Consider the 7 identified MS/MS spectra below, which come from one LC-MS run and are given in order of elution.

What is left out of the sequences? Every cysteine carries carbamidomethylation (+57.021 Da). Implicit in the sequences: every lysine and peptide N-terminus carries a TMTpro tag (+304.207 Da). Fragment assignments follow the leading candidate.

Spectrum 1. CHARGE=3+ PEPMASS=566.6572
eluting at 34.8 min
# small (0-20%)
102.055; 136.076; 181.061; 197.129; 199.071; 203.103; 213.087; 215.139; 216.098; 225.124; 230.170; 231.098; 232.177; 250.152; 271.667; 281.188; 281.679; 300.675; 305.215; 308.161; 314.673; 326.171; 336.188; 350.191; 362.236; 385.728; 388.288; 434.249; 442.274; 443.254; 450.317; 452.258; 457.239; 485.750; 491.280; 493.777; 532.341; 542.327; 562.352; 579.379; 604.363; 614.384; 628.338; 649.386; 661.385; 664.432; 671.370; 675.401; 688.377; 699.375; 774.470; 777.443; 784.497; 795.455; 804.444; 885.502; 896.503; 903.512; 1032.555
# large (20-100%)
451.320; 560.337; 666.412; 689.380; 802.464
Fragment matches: 689.380 (b4), 451.320 (y1), 666.412 (y3), 802.464 (b5), 560.337 (b3), 579.379 (y2), 562.352 (y2-NH3), 362.236 (b1), 542.327 (b3-H2O), 102.055 (immonium E), 885.502 (b6-H2O), 795.455 (y4), 661.385 (a4), 305.215 (cleaved tag), 197.129 (internal-LT-H2O), 903.512 (b6), 231.098 (internal-TE), 671.370 (b4-H2O), 896.503 (y5), 774.470 (a5), 216.098 (internal-SQ), 203.103 (internal-TE-CO), 777.443 (y4-H2O), 281.679 (y2-NH3^2+), 649.386 (y3-NH3), 215.139 (internal-LT), 1032.555 (b7), 532.341 (a3), 213.087 (internal-TE-H2O)
Best candidate: GPTELTESQK
ID confidence: 99%
Other possibilities: none close

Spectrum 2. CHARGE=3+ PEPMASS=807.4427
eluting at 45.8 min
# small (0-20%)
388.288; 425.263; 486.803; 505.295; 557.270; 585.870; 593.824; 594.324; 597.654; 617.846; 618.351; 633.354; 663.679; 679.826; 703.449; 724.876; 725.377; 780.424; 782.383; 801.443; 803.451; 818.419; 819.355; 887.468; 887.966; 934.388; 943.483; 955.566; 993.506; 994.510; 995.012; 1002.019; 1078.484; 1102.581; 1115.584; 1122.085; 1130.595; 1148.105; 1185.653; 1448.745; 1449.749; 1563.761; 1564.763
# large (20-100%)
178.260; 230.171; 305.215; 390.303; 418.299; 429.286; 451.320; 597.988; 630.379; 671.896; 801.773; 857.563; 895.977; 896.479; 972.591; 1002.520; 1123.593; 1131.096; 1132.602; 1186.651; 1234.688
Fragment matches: 896.479 (y12^2+ 13C), 418.299 (b1), 895.977 (y12^2+), 801.773 (parent-NH3^3+), 305.215 (cleaved tag), 857.563 (y4), 451.320 (y1), 630.379 (b3), 1002.520 (y14^2+ 13C), 972.591 (y5), 429.286 (y4^2+), 390.303 (a1), 1234.688 (y7), 597.988 (y12^3+ 13C), 887.966 (y12-NH3^2+ 13C), 1564.763 (b11 13C), 618.351 (y7^2+ 13C), 1449.749 (b10 13C), 782.383 (b11^2+), 1002.019 (y14^2+), 801.443 (parent-H2O^3+), 1448.745 (b10), 1563.761 (b11), 594.324 (b8^2+ 13C), 617.846 (y7^2+), 887.468 (y12-NH3^2+), 486.803 (y5^2+), 993.506 (y14-NH3^2+), 593.824 (b8^2+), 597.654 (y12^3+), 725.377 (b10^2+ 13C), 724.876 (b10^2+), 955.566 (y5-NH3)
Best candidate: IPDGERVDFDDIHRK
ID confidence: 90%
Other possibilities: none close

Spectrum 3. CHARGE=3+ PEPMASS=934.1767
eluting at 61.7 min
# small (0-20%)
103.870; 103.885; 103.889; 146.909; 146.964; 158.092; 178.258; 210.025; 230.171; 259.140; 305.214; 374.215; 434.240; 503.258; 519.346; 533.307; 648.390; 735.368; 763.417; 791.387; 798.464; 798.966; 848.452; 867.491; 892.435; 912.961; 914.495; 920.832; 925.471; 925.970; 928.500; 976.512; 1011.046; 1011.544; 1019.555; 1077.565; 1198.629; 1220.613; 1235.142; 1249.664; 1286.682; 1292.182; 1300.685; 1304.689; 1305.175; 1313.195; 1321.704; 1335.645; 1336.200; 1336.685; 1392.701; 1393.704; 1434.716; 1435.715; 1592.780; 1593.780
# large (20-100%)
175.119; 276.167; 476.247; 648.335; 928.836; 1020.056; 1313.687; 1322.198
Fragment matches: 1020.056 (b12-NH3^2+), 175.119 (y1), 374.215 (y3), 1019.555 (y14^2+), 1011.544 (y14-NH3^2+ 13C), 763.417 (b4), 503.258 (y4), 1011.046 (y14-NH3^2+), 798.464 (y10^2+), 1249.664 (b16^2+), 1304.689 (b17-H2O^2+), 928.500 (parent-NH3^3+), 305.214 (cleaved tag), 519.346 (b2), 158.092 (y1-NH3), 648.390 (b3)
Best candidate: TLEDQANEYRVKLEEAQR
ID confidence: 90%
Other possibilities: none close

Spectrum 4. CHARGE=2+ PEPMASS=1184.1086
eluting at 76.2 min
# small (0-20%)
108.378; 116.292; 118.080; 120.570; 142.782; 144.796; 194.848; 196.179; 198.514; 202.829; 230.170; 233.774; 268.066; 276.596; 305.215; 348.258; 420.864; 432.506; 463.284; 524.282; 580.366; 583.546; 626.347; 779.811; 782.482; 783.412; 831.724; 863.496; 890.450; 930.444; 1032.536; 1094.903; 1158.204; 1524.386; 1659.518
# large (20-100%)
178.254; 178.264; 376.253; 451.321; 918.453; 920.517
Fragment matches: 918.453 (b5), 920.517 (y5), 451.321 (y1), 376.253 (b1), 463.284 (b2), 305.215 (cleaved tag), 626.347 (b3), 348.258 (a1), 580.366 (y2), 863.496 (y4)
Best candidate: ASYYEISVDDGPWEK
ID confidence: 99%
Other possibilities: none close

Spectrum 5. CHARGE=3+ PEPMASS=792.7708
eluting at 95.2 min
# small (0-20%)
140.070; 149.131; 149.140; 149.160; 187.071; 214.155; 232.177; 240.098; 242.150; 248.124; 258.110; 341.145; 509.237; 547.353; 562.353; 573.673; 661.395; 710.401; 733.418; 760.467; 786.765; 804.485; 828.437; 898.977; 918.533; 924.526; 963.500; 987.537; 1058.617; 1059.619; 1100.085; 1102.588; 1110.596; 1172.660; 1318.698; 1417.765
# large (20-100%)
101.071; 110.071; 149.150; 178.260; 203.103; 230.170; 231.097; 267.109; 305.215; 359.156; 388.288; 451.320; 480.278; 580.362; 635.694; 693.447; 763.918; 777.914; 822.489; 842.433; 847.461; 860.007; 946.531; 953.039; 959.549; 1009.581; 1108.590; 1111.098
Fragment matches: 693.447 (y3), 822.489 (y4), 959.549 (y5), 451.320 (y1), 580.362 (y2), 101.071 (immonium Q), 480.278 (y5^2+), 110.071 (immonium H), 305.215 (cleaved tag), 842.433 (b12^2+), 777.914 (b11^2+), 804.485 (y4-H2O), 1417.765 (b10), 786.765 (parent-H2O^3+), 1059.619 (y6 13C), 1058.617 (y6), 509.237 (internal-HELE), 963.500 (b14^2+), 898.977 (b13^2+), 562.353 (y2-H2O)
Best candidate: ELLSNVDQDVHELEK
ID confidence: 90%
Other possibilities: none close

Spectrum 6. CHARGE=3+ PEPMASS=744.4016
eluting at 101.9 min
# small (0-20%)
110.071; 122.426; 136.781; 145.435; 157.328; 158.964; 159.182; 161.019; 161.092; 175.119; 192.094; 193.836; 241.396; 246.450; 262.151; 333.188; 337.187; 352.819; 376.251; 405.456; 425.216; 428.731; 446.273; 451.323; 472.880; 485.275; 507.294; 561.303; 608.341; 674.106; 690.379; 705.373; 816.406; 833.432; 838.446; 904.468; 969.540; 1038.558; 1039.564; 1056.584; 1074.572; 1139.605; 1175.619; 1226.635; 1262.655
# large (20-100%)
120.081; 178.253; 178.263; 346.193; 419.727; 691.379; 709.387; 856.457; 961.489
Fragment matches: 961.489 (y9), 120.081 (immonium F), 856.457 (b5), 709.387 (b4), 691.379 (b4-H2O), 838.446 (b5-H2O), 969.540 (b6), 1074.572 (y10), 833.432 (y7), 904.468 (y8), 333.188 (y3), 1262.655 (y12), 446.273 (y4), 175.119 (y1), 705.373 (y6), 1175.619 (y11), 262.151 (y2), 507.294 (b2), 1139.605 (b8-H2O), 816.406 (y7-NH3), 1039.564 (b7-H2O 13C), 376.251 (b1), 1038.558 (b7-H2O), 608.341 (b3)
Best candidate: AMTTFLSTLGAQCVIASR
ID confidence: 99%
Other possibilities: none close

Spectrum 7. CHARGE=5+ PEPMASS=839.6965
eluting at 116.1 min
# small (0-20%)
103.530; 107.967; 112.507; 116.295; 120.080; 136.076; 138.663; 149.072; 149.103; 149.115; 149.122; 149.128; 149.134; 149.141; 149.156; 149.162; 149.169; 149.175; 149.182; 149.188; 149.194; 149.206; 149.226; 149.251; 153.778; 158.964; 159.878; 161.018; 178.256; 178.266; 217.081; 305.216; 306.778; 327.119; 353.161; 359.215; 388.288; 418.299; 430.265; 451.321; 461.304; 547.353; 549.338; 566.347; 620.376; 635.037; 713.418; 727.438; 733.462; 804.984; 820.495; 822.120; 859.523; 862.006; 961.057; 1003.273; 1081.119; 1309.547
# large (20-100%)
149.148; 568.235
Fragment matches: 566.347 (y2), 862.006 (b10^2+), 713.418 (y3), 451.321 (y1), 804.984 (b9^2+), 620.376 (b3), 305.216 (cleaved tag), 1081.119 (y13^2+), 820.495 (b5), 961.057 (b12^2+), 418.299 (b1), 136.076 (immonium Y), 549.338 (b2), 733.462 (b4), 120.080 (immonium F)
Best candidate: LMALSNEIKNPTIPLKSELAYEIFDK
ID confidence: 90%
Other possibilities: none close

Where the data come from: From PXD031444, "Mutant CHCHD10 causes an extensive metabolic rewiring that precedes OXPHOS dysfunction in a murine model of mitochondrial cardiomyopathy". The sample comes from Mus musculus. Recorded for this sample: material: heart. The proteins had been digested by trypsin. The fragmentation method was HCD, and the measurements were made on Orbitrap Fusion Lumos.